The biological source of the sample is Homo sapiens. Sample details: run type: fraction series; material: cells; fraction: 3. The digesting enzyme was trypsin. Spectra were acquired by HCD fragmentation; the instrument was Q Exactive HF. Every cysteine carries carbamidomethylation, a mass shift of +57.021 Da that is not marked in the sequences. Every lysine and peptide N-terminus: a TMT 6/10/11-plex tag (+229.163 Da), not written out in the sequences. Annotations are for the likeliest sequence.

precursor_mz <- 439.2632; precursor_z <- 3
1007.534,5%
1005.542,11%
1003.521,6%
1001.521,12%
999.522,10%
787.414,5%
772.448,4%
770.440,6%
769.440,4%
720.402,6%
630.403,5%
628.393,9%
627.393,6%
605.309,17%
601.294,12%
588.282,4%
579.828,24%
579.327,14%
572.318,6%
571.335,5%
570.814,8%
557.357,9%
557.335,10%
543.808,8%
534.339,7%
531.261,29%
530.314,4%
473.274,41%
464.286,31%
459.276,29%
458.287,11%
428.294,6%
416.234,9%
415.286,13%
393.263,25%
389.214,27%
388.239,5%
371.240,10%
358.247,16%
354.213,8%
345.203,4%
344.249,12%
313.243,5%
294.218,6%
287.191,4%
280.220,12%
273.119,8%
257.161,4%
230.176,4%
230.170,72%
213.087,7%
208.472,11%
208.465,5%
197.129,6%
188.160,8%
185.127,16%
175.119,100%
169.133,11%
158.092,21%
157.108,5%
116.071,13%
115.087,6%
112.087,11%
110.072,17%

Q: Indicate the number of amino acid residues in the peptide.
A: Its length is 8 residues.

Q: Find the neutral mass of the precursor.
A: 1314.768 Da [(m/z − 1.00728) × 3].

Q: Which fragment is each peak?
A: 175.12 y1 +R | 371.24 y3 +PV | 393.26 y5++ +GK | 287.19 b1 +G | 416.23 b2 +E | 531.26 b3 +D | 588.28 b4 +G | 473.27 b5++ +K | 571.34 b7++ +PV | 157.11 y1-H2O | 158.09 y1-NH3 | 257.16 y2-NH3 | 354.21 y3-NH3 | 388.24 a2 | 530.31 internal DGK | 112.09 imm R-NH3 | 230.17 cleaved tag

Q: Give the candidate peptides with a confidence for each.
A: GEDGKPVR
Probability correct: 0.99